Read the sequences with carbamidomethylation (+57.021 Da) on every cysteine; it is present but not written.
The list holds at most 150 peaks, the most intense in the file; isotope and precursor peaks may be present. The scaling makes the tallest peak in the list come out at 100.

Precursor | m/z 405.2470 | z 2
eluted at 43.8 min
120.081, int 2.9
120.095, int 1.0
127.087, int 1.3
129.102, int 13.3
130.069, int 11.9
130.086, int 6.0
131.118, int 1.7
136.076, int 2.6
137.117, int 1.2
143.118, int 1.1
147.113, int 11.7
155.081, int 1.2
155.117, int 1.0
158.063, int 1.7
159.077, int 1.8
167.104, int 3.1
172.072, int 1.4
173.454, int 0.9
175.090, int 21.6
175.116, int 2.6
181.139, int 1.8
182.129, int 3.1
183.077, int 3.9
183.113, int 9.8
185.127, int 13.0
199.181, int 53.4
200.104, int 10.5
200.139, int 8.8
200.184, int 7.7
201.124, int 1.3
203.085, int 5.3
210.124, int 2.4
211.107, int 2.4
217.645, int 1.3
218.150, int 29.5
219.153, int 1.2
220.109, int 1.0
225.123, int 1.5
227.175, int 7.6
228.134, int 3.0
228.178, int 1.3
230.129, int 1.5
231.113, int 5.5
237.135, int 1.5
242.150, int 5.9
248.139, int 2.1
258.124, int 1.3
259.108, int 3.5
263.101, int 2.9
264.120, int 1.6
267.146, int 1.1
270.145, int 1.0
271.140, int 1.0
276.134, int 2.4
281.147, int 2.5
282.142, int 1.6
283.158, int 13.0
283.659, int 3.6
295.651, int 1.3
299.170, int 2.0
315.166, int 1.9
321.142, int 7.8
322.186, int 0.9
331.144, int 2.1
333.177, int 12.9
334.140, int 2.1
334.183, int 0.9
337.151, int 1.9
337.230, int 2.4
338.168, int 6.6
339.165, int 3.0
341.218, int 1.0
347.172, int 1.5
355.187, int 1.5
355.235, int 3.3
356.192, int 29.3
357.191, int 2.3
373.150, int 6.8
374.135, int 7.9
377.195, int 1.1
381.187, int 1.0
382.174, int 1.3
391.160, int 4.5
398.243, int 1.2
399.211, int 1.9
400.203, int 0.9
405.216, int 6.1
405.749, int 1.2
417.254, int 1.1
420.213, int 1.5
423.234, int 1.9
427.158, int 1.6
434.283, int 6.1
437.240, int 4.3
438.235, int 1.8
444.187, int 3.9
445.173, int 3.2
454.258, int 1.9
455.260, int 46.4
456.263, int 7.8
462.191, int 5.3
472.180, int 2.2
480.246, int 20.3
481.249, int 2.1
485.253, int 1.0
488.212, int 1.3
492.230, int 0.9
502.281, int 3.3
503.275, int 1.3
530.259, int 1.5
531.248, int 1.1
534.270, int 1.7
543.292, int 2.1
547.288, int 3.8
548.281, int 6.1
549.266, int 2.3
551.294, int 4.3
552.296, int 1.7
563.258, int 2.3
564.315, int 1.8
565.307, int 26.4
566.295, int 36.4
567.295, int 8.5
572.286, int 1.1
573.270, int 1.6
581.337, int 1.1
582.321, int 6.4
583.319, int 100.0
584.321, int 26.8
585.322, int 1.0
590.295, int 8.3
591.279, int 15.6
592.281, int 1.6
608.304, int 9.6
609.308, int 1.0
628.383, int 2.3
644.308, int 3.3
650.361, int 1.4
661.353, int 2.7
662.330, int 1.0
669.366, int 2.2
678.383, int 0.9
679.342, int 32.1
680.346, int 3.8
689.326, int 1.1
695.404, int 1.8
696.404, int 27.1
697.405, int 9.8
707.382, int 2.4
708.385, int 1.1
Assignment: IIQVGNR[Label:13C(6)15N(4)] (99%)
Modifications: a heavy SILAC label on R7
Elemental formula: C28[13C]6H62N8[15N]4O10
Calculated mass: 808.4795 Da
Error: -0.0 ppm
Intensity explained: 44%
Backbone bonds with an ion: 6 of 6
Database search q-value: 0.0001
Order not fixed by the main ion series: none
Fragment matches:
| m/z | ion |
|---|---|
| 172.072 | GN internal |
| 185.127 | y1 |
| 199.181 | a2 |
| 200.184 | a2 isotope |
| 227.175 | b2 |
| 228.134 | y4²⁺ |
| 228.178 | b2 isotope |
| 242.150 | IQ internal |
| 271.140 | VGN internal |
| 282.142 | y2-NH3 |
| 299.170 | y2 |
| 339.165 | y3-NH3 |
| 341.218 | IQV internal |
| 355.235 | b3 |
| 356.192 | y3 |
| 398.243 | IQVG internal |
| 438.235 | y4-NH3 |
| 455.260 | y4 |
| 456.263 | y4 isotope |
| 566.295 | y5-NH3 |
| 567.295 | y5-NH3 isotope |
| 583.319 | y5 |
| 584.321 | y5 isotope |
| 585.322 | y5 2nd isotope |
| 696.404 | y6 |
| 697.405 | y6 isotope |

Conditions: The sample under study is from Homo sapiens. Recorded for this sample: strain: HEK293T; material: cells; extract: FLAG pull-down of PP7-tagged RNA. Cleaved with trypsin. Acquired on Orbitrap Fusion with HCD.